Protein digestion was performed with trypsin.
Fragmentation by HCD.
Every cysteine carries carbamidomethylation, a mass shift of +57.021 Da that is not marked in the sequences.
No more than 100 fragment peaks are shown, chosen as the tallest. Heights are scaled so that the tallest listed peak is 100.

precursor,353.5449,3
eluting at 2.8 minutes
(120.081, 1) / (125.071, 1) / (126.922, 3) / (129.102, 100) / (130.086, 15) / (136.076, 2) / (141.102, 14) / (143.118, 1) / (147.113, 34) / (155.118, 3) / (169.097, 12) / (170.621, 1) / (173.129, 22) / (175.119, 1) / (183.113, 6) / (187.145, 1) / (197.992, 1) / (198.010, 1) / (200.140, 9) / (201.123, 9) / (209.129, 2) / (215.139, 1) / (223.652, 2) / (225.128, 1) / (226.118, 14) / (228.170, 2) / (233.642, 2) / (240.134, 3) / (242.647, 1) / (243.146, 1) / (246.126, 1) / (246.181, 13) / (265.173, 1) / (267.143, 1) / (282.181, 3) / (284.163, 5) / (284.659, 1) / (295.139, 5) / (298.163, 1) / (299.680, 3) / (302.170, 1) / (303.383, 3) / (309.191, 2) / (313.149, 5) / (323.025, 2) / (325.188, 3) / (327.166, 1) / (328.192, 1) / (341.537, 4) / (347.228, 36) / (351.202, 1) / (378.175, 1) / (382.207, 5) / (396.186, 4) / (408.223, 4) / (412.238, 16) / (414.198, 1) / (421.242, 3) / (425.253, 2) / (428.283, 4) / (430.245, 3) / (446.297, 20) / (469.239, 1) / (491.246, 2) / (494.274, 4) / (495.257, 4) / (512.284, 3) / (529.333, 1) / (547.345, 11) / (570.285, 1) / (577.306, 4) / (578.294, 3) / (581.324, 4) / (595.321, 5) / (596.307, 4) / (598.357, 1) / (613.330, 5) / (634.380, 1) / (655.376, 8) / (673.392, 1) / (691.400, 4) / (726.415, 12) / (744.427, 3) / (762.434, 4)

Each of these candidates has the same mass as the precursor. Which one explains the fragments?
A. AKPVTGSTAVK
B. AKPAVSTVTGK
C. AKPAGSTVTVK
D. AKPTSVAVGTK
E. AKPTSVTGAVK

(C)

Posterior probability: 99%
Assignments:
ion	m/z
y1-H2O	129.102
y3	347.228
y1	147.113
internal-TV-CO	173.129
y4	446.297
y1-NH3	130.086
internal-PA-CO	141.102
internal-PAG	226.118
y2	246.181
internal-PA	169.097
y5	547.345
internal-TV	201.123
b2	200.140
b2-NH3	183.113
internal-PAGS	313.149
b7	613.330
b7-H2O	595.321
b5-NH3	408.223
y8	762.434
b6-H2O	494.274
b7-NH3	596.307
y4-H2O	428.283
y7	691.400
b6-NH3	495.257
y9-H2O++	421.242
b6	512.284
y9++	430.245
y8-H2O	744.427
y2-H2O	228.170
b5	425.253
y4++	223.652
y5-H2O	529.333
y7-H2O	673.392
internal-PAGST	414.198
b4-NH3	351.202
internal-TVT	302.170
y5-H2O++	265.173
y4-NH3++	215.139
b7-H2O++	298.163
y6	634.380